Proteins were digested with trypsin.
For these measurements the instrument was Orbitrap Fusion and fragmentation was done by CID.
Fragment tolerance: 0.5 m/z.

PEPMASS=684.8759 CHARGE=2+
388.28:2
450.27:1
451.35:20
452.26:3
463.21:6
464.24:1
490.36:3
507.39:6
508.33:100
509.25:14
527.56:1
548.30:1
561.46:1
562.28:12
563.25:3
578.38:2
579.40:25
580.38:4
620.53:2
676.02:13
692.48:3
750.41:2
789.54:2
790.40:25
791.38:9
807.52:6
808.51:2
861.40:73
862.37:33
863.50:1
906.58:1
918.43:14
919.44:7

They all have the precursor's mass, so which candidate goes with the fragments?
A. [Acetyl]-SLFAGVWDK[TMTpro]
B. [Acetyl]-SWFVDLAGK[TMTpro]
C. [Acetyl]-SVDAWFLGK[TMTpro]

The peptide is [Acetyl]-SWFVDLAGK[TMTpro] (B). Matched b and y ions by option: 4 for A, 13 for B and 5 for C.

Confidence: 0.99
Ion assignments:
ion	m/z
y1	451.35
y2	508.33
y3	579.40
y4	692.48
y5	807.52
y8^2	620.53
b3	463.21
b4	562.28
b6	790.40
b7	861.40
b8	918.43
y2-H2O	490.36
y5-H2O	789.54
prec-H2O^2	676.02
y1 isotope	452.26
b3 isotope	464.24
y2 isotope	509.25
b4 isotope	563.25
y3 isotope	580.38
b6 isotope	791.38
y5 isotope	808.51
b7 isotope	862.37
b8 isotope	919.44